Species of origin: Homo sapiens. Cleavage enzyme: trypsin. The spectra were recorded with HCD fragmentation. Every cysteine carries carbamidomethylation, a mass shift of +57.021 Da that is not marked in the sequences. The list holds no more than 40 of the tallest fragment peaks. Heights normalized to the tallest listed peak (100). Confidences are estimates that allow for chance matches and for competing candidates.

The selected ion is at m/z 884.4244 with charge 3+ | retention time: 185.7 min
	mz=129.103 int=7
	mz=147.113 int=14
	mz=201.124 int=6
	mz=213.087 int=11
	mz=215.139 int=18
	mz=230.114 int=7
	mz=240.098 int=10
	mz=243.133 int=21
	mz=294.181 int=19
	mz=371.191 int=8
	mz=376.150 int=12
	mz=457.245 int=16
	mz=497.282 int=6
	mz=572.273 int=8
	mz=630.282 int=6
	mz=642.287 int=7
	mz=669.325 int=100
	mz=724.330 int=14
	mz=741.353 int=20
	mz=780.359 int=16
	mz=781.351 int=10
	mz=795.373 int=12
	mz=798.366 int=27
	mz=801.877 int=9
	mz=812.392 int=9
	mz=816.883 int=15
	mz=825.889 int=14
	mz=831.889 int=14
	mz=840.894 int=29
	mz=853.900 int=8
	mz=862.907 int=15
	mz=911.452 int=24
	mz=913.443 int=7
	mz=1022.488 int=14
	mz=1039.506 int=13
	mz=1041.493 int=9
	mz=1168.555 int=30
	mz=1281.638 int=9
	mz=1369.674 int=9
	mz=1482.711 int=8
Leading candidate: IEGGNGNVATQQNSLEQLEPDYFK
Match probability: 99%
Close rivals: n/a
Modifications: none
Formula: C114H175N31O42
Theoretical neutral mass: 2650.2511 Da
Precursor error: +0.1 ppm
Intensity explained: 76%
Protein: Receptor-binding cancer antigen expressed on SiSo cells (EBAG9, O00559)
Residues: 73-96
Protein's organism: Homo sapiens
Interpreted peaks: [(147.113, "y1"), (294.181, "y2"), (457.245, "y3"), (572.273, "y4"), (669.325, "y5"), (798.366, "y6"), (911.452, "y7"), (1039.506, "y8"), (1168.555, "y9"), (1281.638, "y10"), (1482.711, "y12"), (243.133, "b2"), (642.287, "b7"), (741.353, "b8"), (812.392, "b9"), (913.443, "b10"), (1041.493, "b11"), (129.103, "y1-H2O"), (780.359, "y6-H2O"), (1022.488, "y8-NH3"), (724.330, "b8-NH3"), (795.373, "b9-NH3"), (215.139, "a2"), (201.124, "SL internal"), (213.087, "PD internal"), (230.114, "TQ internal"), (371.191, "LEQ internal"), (376.150, "PDY internal")]